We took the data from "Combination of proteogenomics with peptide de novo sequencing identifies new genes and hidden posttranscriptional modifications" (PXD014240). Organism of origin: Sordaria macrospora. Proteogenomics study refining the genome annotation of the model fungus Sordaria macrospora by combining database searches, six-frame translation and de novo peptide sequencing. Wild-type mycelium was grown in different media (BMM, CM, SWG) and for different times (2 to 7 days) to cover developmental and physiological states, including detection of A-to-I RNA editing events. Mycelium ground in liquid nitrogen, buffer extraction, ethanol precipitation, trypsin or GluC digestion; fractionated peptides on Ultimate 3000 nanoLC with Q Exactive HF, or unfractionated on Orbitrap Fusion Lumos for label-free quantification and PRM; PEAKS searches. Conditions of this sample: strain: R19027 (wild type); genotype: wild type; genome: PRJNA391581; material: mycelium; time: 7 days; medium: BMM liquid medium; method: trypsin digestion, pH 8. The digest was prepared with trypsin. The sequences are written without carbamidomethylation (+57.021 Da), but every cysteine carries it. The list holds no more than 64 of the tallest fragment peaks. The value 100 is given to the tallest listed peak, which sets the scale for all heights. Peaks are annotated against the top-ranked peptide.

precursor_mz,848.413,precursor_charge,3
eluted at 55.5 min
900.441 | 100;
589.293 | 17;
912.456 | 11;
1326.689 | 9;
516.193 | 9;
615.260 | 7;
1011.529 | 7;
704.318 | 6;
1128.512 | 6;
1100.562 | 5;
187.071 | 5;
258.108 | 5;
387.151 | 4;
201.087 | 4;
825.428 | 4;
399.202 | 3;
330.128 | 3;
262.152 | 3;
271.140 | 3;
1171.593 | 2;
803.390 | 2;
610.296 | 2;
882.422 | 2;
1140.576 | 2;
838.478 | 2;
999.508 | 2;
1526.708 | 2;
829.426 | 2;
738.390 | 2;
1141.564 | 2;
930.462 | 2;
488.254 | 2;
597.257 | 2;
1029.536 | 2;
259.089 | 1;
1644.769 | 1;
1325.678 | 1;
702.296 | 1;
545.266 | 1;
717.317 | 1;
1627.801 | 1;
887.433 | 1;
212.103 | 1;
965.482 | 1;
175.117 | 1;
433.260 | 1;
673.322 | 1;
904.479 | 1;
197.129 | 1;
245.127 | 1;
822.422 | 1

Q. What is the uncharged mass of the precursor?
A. Neutral mass: 2542.217 Da; formula: (m/z − 1.00728) × 3.

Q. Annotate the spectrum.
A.
mz,ion
175.117,y1
187.071,b2
197.129,internal-VP
201.087,internal-AE
212.103,internal-PN
245.127,y2-NH3
258.108,b3
262.152,y2
330.128,internal-AEE
387.151,b4
516.193,b5
589.293,y5
597.257,b6-H2O
615.260,b6
702.296,b7
704.318,y6
803.390,y7
882.422,y8-H2O
900.441,y8
912.456,y17-H2O++
999.508,y9
1100.562,y10
1128.512,b11
1171.593,y11
1526.708,b15-H2O

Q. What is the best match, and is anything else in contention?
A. DAAEEVSSKPNPFATVPVDTPESR
Chance of being right: 99%

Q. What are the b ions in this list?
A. b2, b3, b4, b5, b6, b7 and b11.

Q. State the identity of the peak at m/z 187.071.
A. At m/z 187.071 the ion is b2, which denotes the first 2 residues (DA), charge 1+.

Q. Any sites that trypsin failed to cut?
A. Zero missed sites.

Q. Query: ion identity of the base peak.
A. mz=900.441; ion=y8; description=the last 8 residues (PVDTPESR), charge 1+